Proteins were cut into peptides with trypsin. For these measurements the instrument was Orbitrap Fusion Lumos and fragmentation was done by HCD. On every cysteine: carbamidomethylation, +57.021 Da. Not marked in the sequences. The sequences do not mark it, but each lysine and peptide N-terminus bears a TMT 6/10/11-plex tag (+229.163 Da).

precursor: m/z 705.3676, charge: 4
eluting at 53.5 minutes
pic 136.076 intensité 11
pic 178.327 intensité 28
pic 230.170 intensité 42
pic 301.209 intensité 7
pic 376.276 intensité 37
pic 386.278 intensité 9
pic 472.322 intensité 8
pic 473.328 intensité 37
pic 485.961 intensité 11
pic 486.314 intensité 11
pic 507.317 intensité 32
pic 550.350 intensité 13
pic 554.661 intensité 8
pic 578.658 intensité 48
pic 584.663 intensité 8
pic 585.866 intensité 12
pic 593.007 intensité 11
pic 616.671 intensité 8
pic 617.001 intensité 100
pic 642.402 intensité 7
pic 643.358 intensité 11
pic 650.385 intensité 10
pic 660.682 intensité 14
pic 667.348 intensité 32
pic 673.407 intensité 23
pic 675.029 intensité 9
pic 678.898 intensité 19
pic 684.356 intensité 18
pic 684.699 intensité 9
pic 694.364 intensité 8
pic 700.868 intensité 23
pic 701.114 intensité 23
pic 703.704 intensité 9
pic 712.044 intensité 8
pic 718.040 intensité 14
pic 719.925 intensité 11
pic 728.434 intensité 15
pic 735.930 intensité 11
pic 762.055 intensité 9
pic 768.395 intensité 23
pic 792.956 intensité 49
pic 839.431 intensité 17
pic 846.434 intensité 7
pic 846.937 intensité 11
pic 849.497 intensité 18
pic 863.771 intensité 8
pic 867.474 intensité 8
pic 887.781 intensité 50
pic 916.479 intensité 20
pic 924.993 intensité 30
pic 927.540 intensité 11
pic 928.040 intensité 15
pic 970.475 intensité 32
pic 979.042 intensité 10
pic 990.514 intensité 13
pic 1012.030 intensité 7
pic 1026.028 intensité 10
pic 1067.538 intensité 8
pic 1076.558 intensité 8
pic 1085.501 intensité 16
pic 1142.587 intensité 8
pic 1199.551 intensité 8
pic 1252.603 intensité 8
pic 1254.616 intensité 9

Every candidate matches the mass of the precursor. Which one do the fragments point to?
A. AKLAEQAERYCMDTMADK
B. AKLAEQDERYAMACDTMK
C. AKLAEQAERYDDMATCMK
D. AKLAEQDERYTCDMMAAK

(C)
Matching b and y ions: 9 for A, 9 for B, 25 for C and 5 for D.

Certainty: near certain, 99%
Ions assigned:
| m/z | ion |
|---|---|
| 617.001 | b12^3 |
| 578.658 | b11^3 |
| 230.170 | whole tag |
| 376.276 | y1 |
| 667.348 | y3 |
| 507.317 | y2 |
| 970.475 | y6 |
| 924.993 | b12^2 |
| 701.114 | prec-NH3^4 |
| 700.868 | prec-H2O^4 |
| 768.395 | y4 |
| 916.479 | b12-NH3^2 |
| 684.356 | b14^3 |
| 839.431 | y5 |
| 1085.501 | y7 |
| 728.434 | b9^2 |
| 718.040 | b15^3 |
| 660.682 | b13^3 |
| 550.350 | b6^2 |
| 990.514 | b13^2 |
| 585.866 | b7^2 |
| 136.076 | Y immonium |
| 486.314 | b5^2 |
| 719.925 | b9-NH3^2 |
| 485.961 | b9^3 |
| 1026.028 | b14^2 |
| 650.385 | b8^2 |
| 386.278 | b3^2 |
| 1067.538 | b15-H2O^2 |
| 1076.558 | b15^2 |
| 867.474 | b11^2 |
| 301.209 | b1 |